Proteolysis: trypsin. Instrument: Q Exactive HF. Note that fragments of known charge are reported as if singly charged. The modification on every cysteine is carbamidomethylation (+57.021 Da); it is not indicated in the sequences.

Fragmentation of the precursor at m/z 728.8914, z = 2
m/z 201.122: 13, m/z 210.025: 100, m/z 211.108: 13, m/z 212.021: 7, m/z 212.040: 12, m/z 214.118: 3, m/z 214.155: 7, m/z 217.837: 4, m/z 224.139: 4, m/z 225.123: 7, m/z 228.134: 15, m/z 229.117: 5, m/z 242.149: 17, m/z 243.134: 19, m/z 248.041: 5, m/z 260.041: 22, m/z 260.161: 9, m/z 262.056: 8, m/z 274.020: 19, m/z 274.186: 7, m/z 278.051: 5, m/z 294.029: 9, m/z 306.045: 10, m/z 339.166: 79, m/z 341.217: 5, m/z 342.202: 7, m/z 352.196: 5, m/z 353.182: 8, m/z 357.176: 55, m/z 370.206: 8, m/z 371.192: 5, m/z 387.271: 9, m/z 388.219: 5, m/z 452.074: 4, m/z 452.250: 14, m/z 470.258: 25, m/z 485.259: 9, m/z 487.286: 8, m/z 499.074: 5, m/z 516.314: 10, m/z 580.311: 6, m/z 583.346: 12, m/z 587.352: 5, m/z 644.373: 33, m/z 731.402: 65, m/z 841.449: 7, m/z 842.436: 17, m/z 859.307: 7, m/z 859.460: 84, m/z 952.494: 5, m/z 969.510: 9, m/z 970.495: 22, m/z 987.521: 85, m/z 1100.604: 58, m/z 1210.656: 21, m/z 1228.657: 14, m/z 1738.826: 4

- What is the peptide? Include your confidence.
  EVQLQQSGAELVR (very strong)

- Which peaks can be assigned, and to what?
  201.122 → a2
211.108 → b2-18
214.155 → int QL-28
225.123 → int EL-18
228.134 → int VQ
229.117 → b2
242.149 → int QL
243.134 → int EL
274.186 → y2
339.166 → b3-18
341.217 → int VQL
342.202 → int ELV
357.176 → b3
370.206 → int QLQ
371.192 → int GAEL
387.271 → y3
452.250 → b4-18
470.258 → b4
485.259 → y9-18^2
516.314 → y4
580.311 → b5-18
587.352 → y5
644.373 → y6
731.402 → y7
841.449 → y8-18
842.436 → y8-17
859.460 → y8
969.510 → y9-18
970.495 → y9-17
987.521 → y9
1100.604 → y10
1210.656 → y11-18
1228.657 → y11